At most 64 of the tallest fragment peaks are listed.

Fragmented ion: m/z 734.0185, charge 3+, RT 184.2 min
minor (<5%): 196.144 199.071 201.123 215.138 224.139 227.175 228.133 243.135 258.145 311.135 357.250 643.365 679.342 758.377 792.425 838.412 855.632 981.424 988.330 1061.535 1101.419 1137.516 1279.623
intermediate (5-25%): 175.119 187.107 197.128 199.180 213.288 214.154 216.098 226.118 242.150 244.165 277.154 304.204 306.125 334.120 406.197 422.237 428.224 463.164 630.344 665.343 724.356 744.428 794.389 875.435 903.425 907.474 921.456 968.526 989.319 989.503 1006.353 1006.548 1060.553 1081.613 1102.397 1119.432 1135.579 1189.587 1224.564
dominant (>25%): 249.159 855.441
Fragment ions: {"175.12": "y1 +R", "855.44": "y7", "428.22": "y7++", "968.53": "y8 +I", "1081.61": "y9 +I", "216.10": "b2 +NT", "1006.35": "b9", "1119.43": "b10 +I", "838.41": "y7-NH3", "199.07": "b2-NH3", "988.33": "b9-H2O", "989.32": "b9-NH3", "1101.42": "b10-H2O", "1102.40": "b10-NH3"}
Candidate: NTNDANSC[+58.0055]QIIIPQNQVNR
Confidence in the match: fairly confident, 90%
Elemental formula: C88H146N30O34S
Calculated monoisotopic mass: 2199.0338 Da
Matched intensity: 33%
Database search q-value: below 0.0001
Measured neutral mass: 2199.034 Da
Residues the ladder does not order: N1-T2, N3-Q9, P13-N18

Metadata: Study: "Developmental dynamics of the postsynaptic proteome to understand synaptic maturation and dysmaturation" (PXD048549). The study's record names Callithrix jacchus and Mus musculus. Experimental condition: health: normal; time: adult; extract: postsynaptic density fraction. The digestion used trypsin. MS2 spectra: HCD, acquired on Q Exactive HF-X.